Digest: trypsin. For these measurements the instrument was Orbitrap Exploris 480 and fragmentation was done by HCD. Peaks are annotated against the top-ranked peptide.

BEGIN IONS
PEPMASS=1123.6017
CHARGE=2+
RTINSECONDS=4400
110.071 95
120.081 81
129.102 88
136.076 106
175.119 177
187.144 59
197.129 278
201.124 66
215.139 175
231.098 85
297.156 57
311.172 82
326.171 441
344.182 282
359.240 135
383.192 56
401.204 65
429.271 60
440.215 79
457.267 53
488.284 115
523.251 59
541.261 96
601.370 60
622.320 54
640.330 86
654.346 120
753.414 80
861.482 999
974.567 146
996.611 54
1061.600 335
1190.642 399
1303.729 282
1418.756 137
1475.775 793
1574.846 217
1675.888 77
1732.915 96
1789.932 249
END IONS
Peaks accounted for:
175.119 → y1 +R
359.240 → y3 +AI
488.284 → y4 +E
601.370 → y5 +L
861.482 → y7 +PY
974.567 → y8 +L
1061.600 → y9 +S
1190.642 → y10 +E
1303.729 → y11 +I
1418.756 → y12 +D
1475.775 → y13 +G
1574.846 → y14 +V
1675.888 → y15 +T
1732.915 → y16 +G
1789.932 → y17 +G
215.139 → b2 +IT
344.182 → b3 +E
457.267 → b4 +I
197.129 → b2-H2O
326.171 → b3-H2O
654.346 → b7-H2O
753.414 → b8-H2O
187.144 → a2
429.271 → a4
201.124 → TV internal
231.098 → TE internal
401.204 → TEIG internal
136.076 → immonium Y
Assignment: ITEIGGTVGDIESLPYLEAIR, confident
Matched intensity: 87%
Backbone bonds with an ion: 17 of 20
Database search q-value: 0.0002
Neutral mass: 2245.189 Da
Residues whose order the peaks leave open: I1-T2, P15-Y16, A19-I20